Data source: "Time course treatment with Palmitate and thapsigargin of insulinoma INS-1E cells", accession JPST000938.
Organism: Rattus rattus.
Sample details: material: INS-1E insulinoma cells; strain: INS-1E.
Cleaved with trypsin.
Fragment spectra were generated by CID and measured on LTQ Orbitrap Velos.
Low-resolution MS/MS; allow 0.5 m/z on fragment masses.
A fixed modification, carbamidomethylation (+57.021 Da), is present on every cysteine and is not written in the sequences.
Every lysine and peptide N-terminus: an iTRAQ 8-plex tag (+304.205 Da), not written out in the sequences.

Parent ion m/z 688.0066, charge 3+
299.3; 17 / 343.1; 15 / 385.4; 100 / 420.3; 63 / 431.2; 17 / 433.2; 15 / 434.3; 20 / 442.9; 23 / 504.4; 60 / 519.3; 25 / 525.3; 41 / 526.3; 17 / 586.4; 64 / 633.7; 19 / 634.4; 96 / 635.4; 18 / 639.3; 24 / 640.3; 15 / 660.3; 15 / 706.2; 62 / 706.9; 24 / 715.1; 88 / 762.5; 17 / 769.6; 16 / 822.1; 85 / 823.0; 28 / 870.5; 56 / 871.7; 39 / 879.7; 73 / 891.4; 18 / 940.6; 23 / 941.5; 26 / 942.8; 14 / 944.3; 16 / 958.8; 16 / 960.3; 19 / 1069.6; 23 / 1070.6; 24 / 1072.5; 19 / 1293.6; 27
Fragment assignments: y6^2 385.4 | b1 420.3 | y7^2 442.9 | b2 519.3 | b7^2 525.3 | y10^2 586.4 | b3 634.4 | b3 13C 635.4 | y5-NH3 639.3 | y12^2 715.1 | b4 762.5 | y6 769.6 | y14^2 822.1 | b5 891.4 | b14^2 944.3 | y9 1070.6 | b9 1293.6
Top hit: DVDQETGEDLNPNRR
Estimated confidence: 99%
Chemical formula: C76[13C]7H136N27[15N]O33
Precursor mass error: -2.4 ppm
Explained intensity: 54%
Bonds covered: 10 of 14
Stretches of unproven order: L10-R14